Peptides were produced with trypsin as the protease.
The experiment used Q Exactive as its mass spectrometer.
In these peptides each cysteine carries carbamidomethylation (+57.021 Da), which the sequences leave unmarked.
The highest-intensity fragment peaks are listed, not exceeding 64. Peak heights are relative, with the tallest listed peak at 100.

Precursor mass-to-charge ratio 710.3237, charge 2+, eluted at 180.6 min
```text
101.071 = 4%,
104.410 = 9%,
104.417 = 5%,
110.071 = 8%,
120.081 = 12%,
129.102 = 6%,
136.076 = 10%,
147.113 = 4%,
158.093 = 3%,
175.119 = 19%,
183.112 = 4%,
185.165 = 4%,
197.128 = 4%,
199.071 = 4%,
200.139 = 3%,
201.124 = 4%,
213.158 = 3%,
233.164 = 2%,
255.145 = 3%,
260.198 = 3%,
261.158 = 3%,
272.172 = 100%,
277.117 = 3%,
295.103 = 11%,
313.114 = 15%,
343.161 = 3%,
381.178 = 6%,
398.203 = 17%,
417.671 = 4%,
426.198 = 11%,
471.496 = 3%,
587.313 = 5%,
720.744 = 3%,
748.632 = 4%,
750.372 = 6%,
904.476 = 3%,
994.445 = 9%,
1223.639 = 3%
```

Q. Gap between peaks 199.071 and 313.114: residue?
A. The gap comes to 114.043. The residue that fits is asparagine (N), residue mass 114.043.

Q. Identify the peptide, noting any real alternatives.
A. [-17.0265]-QSNIDEYLSDPR [99%]

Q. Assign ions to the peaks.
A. y2 272.172, y1 175.119, a4 398.203, b3 313.114, b4 426.198, b3-H2O 295.103, immonium Y 136.076, y8 994.445, y6 750.372, y5 587.313, int. LS-H2O 183.112, b2 199.071, int. LS 201.124, immonium Q 101.071, y2-NH3 255.145, y1-NH3 158.093, int. NID 343.161

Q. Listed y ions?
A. y1, y2, y5, y6 and y8.

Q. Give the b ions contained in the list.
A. b2, b3 and b4.